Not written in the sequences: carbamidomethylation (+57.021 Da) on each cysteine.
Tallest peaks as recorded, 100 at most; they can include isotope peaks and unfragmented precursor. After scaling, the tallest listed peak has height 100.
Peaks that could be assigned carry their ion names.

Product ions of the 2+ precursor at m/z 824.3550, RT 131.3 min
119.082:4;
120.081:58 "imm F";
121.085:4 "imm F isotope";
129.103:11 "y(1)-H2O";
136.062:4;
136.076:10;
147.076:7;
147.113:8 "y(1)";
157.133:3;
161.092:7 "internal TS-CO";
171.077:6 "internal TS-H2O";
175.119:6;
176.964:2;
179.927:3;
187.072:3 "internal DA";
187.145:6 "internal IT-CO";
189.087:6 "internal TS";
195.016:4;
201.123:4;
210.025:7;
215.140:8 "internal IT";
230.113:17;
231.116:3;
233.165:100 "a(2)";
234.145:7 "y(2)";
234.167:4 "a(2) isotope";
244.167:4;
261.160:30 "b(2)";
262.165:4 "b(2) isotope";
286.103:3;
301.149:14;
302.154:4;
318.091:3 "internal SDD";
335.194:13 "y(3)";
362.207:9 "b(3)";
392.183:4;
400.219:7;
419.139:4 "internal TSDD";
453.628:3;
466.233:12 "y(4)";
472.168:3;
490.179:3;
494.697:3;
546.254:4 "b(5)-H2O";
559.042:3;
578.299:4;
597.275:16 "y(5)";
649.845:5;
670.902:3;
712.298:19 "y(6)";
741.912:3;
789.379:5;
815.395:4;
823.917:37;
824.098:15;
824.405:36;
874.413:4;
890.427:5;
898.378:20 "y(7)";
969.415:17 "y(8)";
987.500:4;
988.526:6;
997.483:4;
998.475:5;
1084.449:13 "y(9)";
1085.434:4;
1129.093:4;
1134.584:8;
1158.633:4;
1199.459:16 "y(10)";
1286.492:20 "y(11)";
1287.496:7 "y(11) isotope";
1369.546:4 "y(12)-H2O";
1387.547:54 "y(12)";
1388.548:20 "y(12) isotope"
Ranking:
- FITSDDAWDMMTSK 99%
PTMs: none | Matched intensity: 64% | Backbone bonds with an ion: 12 of 13 | Observed mass: 1646.695 Da | Order not shown by the fragments: F1-I2

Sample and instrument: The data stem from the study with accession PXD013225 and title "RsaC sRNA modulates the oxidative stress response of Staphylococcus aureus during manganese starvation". The sample was prepared from Staphylococcus aureus. The enzyme used for digestion was trypsin.